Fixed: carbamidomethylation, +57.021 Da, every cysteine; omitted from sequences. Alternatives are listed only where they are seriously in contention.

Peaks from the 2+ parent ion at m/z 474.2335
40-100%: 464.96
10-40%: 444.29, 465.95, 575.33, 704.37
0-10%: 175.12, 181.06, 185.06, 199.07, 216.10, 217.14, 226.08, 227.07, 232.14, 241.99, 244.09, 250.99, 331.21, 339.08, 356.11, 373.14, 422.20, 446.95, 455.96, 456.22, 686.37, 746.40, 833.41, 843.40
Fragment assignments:
| m/z | ion |
|---|---|
| 175.12 | y1 +R |
| 232.14 | y2 +G |
| 331.21 | y3 +V |
| 444.29 | y4 +L |
| 575.33 | y5 +M |
| 704.37 | y6 +E |
| 833.41 | y7 +E |
| 244.09 | b2 +NE |
| 373.14 | b3 +E |
| 686.37 | y6-H2O |
| 226.08 | b2-H2O |
| 227.07 | b2-NH3 |
| 356.11 | b3-NH3 |
| 216.10 | a2 |
Suggested sequence: NEEMLVGR
How sure: 0.99
Bonds covered: 7 of 7 | Neutral mass: 946.452 Da | Residues the ladder does not order: none

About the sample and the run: The sample was prepared from Homo sapiens. Enzyme used for proteolysis: trypsin. The data were collected using HCD fragmentation.